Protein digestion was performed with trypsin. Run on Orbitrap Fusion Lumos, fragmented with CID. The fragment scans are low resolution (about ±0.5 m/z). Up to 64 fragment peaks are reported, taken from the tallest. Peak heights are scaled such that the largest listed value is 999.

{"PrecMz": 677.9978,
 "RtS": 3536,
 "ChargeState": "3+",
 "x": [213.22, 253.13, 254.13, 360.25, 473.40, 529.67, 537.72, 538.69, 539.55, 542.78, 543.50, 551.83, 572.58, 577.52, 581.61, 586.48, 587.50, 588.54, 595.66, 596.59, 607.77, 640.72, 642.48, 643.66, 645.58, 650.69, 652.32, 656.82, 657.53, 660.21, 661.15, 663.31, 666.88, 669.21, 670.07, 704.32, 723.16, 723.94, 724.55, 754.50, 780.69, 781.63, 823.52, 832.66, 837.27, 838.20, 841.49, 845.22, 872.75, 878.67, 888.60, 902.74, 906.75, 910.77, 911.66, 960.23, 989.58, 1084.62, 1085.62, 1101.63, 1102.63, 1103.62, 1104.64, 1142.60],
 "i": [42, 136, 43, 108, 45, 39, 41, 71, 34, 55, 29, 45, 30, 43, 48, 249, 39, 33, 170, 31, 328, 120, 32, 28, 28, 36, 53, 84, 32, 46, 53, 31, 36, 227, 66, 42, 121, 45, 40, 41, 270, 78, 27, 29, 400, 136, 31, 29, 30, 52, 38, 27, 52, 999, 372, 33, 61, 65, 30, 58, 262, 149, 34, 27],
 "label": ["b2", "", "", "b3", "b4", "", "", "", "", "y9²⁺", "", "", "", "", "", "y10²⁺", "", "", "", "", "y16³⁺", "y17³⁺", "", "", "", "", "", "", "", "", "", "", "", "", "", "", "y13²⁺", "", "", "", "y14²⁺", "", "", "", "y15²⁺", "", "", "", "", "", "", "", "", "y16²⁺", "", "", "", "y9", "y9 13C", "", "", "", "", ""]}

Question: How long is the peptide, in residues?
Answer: Residues: 18.

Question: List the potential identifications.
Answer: LVM(ox)IDGTDSFDMTAFKPK
Conf.: 0.99